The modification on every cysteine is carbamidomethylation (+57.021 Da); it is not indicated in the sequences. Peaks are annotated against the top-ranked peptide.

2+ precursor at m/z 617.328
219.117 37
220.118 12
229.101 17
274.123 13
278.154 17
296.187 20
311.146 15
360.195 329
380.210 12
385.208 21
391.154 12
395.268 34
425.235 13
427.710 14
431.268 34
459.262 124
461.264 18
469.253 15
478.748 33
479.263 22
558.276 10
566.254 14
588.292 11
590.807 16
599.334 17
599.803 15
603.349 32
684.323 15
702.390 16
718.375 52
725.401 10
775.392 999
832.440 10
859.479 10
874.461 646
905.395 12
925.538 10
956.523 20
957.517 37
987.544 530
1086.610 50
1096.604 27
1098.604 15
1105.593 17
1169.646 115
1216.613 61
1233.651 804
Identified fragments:
m/z 219.117: a2
m/z 220.118: a2 M+1
m/z 229.101: b2-H2O
m/z 360.195: b3
m/z 385.208: int(LVGD)
m/z 431.268: a4
m/z 459.262: b4
m/z 603.349: y4
m/z 718.375: y5
m/z 775.392: y6
m/z 874.461: y7
m/z 987.544: y8
m/z 1086.610: y9
m/z 1233.651: p
Candidate: M[+15.9949]VLVGDVK[+86.0368]DR (confidence 90%)
Formula: C52H92N14O18S
Calculated monoisotopic mass: 1232.6435 Da
Matched intensity: 84%
Bond coverage: 6 of 9
Precursor neutral mass: 1232.641 Da
Order taken from the database: V7-R10

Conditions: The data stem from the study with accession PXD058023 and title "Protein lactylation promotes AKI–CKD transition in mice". The sample derives from Mus musculus. Proteins were subjected to digestion with trypsin. MS used: timsTOF Pro. Charge deconvolution was applied to those fragments whose charge was readable.